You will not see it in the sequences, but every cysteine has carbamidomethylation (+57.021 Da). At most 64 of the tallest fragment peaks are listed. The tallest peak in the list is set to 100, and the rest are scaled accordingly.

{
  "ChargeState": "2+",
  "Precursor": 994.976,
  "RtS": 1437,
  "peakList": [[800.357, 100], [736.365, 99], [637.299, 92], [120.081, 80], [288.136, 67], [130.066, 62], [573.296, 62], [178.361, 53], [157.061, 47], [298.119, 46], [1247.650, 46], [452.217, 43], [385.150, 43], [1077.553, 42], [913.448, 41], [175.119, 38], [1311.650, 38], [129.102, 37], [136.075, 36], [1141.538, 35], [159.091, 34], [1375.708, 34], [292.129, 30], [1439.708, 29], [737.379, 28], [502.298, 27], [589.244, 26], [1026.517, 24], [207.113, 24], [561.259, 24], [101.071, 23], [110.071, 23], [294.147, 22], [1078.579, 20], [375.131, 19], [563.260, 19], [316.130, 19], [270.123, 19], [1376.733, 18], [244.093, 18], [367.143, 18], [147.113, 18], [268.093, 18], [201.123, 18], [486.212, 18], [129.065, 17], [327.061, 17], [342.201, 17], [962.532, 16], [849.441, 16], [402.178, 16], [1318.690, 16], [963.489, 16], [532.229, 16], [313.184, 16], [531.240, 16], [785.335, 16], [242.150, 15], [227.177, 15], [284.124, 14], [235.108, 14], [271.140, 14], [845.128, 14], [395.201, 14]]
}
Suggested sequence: EWSFGAGLDLIYGQGTM(ox)K
Match confidence: near certain
Other contenders: n/a
Mods: oxidation on M17; Calculated mass: 1987.9350 Da; Bonds covered: 12 of 17; Neutral mass: 1987.937 Da; Order not fixed by the main ion series: E1-W2, S3-F4, G5-A6, G7-L8, G13-Q14
Peak annotations:
800.357: y7+
736.365: y7-CH4SO+
637.299: y6+
120.081: immonium F
288.136: a2+
573.296: y6-CH4SO+
298.119: b2-H2O+
452.217: y4+
385.150: b3-H2O+
1077.553: y10-CH4SO+
913.448: y8+
1311.650: y12+
129.102: y1-H2O+
136.075: immonium Y
1141.538: y10+
159.091: immonium W
292.129: SFG internal
1439.708: y14+
589.244: b5-H2O+
1026.517: y9+
207.113: SF-CO internal
101.071: immonium Q
294.147: y2+
563.260: y5-NH3+
316.130: b2+
147.113: y1+
129.065: GA internal
342.201: LDL internal
962.532: y9-CH4SO+
849.441: y8-CH4SO+
1318.690: y13-CH4SO+
532.229: b4-H2O+
242.150: AGL internal
227.177: LI internal
235.108: SF internal
395.201: y3+

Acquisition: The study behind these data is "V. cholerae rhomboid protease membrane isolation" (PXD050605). The sample derives from Vibrio cholerae O1 biovar El Tor str. N16961. Conditions of this sample: strain: N16961; material: membrane fraction; fraction: gel band 10. Enzyme: trypsin. The instrument used was Orbitrap Fusion Lumos.